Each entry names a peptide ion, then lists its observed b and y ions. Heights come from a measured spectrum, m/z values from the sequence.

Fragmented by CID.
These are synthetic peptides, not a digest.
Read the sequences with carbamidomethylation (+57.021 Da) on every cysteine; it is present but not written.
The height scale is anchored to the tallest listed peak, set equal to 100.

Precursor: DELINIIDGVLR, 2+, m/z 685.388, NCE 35
245.077 14 b2
288.203 6 y2
336.706 1 y6^2
358.161 34 b3
387.271 4 y3
393.248 1 y7^2
444.293 6 y4
450.269 1 y8^2
471.245 24 b4
506.811 3 y9^2
559.320 59 y5
563.353 12 y10^2
585.288 15 b5
672.404 100 y6
698.372 41 b6
785.488 21 y7
811.456 25 b7
899.531 83 y8
926.483 1 b8
983.504 2 b9
1012.615 18 y9
1082.573 5 b10
1125.699 2 y10
1195.657 4 b11
1254.742 1 y11

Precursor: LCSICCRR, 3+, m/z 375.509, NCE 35
166.114 1 y2^2
175.119 3 y1
246.129 4 y3^2
274.122 14 b2
326.144 4 y4^2
331.220 1 y2
361.154 8 b3
382.686 4 y5^2
426.202 100 y6^2
475.704 2 b7^2
491.251 1 y3
506.218 76 y7^2
634.269 1 b5
651.281 1 y4
764.365 1 y5
851.397 1 y6

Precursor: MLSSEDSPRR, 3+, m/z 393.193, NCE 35
175.119 1 y1
245.132 10 b2
258.156 7 y4^2
315.670 1 y5^2
331.220 1 y2
332.164 1 b3
380.191 1 y6^2
419.196 1 b4
423.707 4 y7^2
428.273 1 y3
467.223 100 y8^2
502.229 1 b9^2
515.305 5 y4
523.765 18 y9^2
548.238 1 b5
630.332 1 y5
663.265 1 b6
759.374 1 y6

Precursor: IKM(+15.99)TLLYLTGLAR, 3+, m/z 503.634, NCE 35
175.119 3 y1
180.124 1 y3^2
195.114 1 b3^2
208.634 1 y4^2
242.186 4 b2
246.156 8 y2
259.158 12 y5^2
302.180 2 b5^2
315.700 15 y6^2
358.722 10 b6^2
359.240 21 y3
389.222 3 b3
397.232 16 y7^2
416.262 100 y4
440.254 35 b7^2
453.774 6 y8^2
490.269 11 b4
496.796 18 b8^2
510.316 1 y9^2
517.309 84 y5
547.320 72 b9^2
560.840 1 y10^2
575.831 11 b10^2
603.353 11 b5
630.393 23 y6
632.373 9 b11^2
634.358 2 y11^2
667.891 2 b12^2
698.405 3 y12^2
716.438 21 b6
793.457 8 y7
879.501 21 b7
906.541 1 y8
992.585 5 b8
1019.625 1 y9
1093.633 1 b9
1150.654 1 b10

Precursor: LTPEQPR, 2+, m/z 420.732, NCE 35
175.119 1 y1
215.139 16 b2
272.172 1 y2
313.666 100 y5^2
364.190 1 y6^2
400.230 1 y3
441.234 1 b4
529.273 1 y4
569.293 1 b5
626.326 35 y5
666.346 1 b6
727.373 1 y6

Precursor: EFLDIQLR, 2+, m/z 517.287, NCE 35
175.119 11 y1
265.176 1 y4^2
277.118 8 b2
288.203 33 y2
322.690 1 y5^2
379.232 20 y6^2
390.202 3 b3
416.262 100 y3
452.766 1 y7^2
505.229 3 b4
529.346 44 y4
618.313 3 b5
644.373 49 y5
746.372 2 b6
757.457 19 y6
859.456 2 b7
904.525 1 y7

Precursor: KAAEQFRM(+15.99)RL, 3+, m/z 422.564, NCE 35
132.102 1 y1
136.092 1 b3^2
200.139 1 b2
264.642 1 b5^2
271.176 1 b3
288.203 1 y2
296.173 1 y4^2
338.177 1 b6^2
369.708 1 y5^2
400.219 1 b4
416.227 1 b7^2
433.737 5 y6^2
435.238 1 y3
489.745 1 b8^2
498.258 3 y7^2
528.278 1 b5
533.777 36 y8^2
567.795 1 b9^2
569.295 100 y9^2
591.340 1 y4
675.346 1 b6
831.447 1 b7
978.483 1 b8